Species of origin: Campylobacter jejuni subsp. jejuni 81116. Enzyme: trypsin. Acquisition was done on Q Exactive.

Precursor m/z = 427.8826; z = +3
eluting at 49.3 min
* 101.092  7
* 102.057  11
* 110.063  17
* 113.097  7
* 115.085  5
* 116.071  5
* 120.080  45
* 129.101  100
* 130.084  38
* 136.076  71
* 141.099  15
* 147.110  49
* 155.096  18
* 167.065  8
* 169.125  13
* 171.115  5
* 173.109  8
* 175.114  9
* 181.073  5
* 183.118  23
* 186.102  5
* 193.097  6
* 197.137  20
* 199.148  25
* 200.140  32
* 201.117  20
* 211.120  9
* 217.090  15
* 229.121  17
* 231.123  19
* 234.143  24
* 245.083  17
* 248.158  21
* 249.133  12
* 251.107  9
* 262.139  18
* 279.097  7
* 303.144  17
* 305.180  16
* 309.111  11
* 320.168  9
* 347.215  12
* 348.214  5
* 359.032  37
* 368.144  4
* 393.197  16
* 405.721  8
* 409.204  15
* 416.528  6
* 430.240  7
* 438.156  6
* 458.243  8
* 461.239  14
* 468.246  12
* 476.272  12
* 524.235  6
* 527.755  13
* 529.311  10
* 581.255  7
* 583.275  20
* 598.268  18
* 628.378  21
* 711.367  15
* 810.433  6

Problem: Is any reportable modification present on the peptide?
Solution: No modifications to list.

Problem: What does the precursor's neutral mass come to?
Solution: The expression (m/z − 1.00728) × 3 evaluates to 1280.626 Da.

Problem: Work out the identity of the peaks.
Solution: y1 +K = 147.11 | y2 +S = 234.14 | y3 +A = 305.18 | y4 +Y = 468.25 | y5 +D = 583.28 | y6 +K = 711.37 | y7 +V = 810.43 | y7^2 = 405.72 | y9^2 +DE = 527.76 | y1-H2O = 129.10 | y1-NH3 = 130.08 | y8-H2O^2 = 461.24 | a2 = 200.14 | imm. Y = 136.08

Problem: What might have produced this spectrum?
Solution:
* NLDEVKDYASK | 0.99

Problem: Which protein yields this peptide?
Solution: Succinate--CoA ligase [ADP-forming] subunit beta (sucC, A8FKV6), residues 65 to 75.

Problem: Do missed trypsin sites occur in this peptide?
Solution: 1 found, after K6.

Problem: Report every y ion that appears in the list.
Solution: y1, y2, y3, y4, y5, y6, y7 and y9.

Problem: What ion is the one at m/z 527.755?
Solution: For m/z 527.755, the assignment is y9^2: the last 9 residues (DEVKDYASK), charge 2+.